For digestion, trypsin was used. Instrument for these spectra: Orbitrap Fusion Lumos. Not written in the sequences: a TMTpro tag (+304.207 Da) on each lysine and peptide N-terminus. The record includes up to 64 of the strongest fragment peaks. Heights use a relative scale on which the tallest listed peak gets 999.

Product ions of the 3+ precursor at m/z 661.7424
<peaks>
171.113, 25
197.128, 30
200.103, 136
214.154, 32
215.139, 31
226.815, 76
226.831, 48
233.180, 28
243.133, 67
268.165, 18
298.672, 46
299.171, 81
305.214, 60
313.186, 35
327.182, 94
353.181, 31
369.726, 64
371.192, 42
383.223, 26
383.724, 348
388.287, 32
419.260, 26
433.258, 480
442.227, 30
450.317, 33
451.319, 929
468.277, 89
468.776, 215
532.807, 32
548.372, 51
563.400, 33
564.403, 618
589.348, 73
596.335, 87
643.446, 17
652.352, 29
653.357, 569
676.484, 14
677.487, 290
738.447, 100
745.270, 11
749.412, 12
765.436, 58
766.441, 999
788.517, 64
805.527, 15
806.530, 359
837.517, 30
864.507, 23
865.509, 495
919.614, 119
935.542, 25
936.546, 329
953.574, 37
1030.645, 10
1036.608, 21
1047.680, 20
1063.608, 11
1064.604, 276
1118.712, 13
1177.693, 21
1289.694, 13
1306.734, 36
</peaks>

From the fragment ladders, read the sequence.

The precursor m/z of 661.7424 at charge 3+ translates to a neutral mass of 1982.205 Da.

The y ladder begins at 19.018 (water plus a proton) and is read from the C-terminus:
y1 451.319: +432.301 = K(+304.21)
y2 564.403: +113.084 = L/I
y3 677.487: +113.084 = L/I
y4 806.530: +129.043 = E
y5 919.614: +113.084 = L/I
y6 1047.680: +128.066 = Q
y7 1118.712: +71.032 = A
Last y ion to MH+: 864.50 = a gap of unknown composition

b series read N-terminus first; origin at a proton (1.007):
b1 468.277: +467.270 = Y with the terminal +304.21
b2 596.335: +128.058 = Q
b3 653.357: +57.022 = G
b4 766.441: +113.084 = L/I
b5 865.509: +99.068 = V
b6 936.546: +71.037 = A
b7 1064.604: +128.058 = Q
b8 1177.693: +113.089 = L/I
b9 1306.734: +129.041 = E
The whole peptide (MH+ - H2O) lies 658.47 above the last b ion, matching a gap of unknown composition

The matching sequence is YQGLVAQIELLK, which has a calculated mass of 1982.206 Da. The mass differences alone cannot distinguish L from I.

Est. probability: 99%
What each peak is: y1 451.319, y2 564.403, y3 677.487, y4 806.530, y5 919.614, y6 1047.680, y7 1118.712, b1 468.277, b2 596.335, b3 653.357, b4 766.441, b5 865.509, b6 936.546, b7 1064.604, b8 1177.693, b9 1306.734, y4-H2O 788.517, y6-NH3 1030.645, b4-NH3 749.412, b9-NH3 1289.694, a4 738.447, a5 837.517, a7 1036.608, internal GL 171.113, internal AQ 200.103, internal IE-CO 215.139, internal IE 243.133, internal QGL 299.171, internal AQI 313.186, internal QIE-H2O 353.181, internal QIE 371.192, internal AQIE 442.227, intact tag 305.214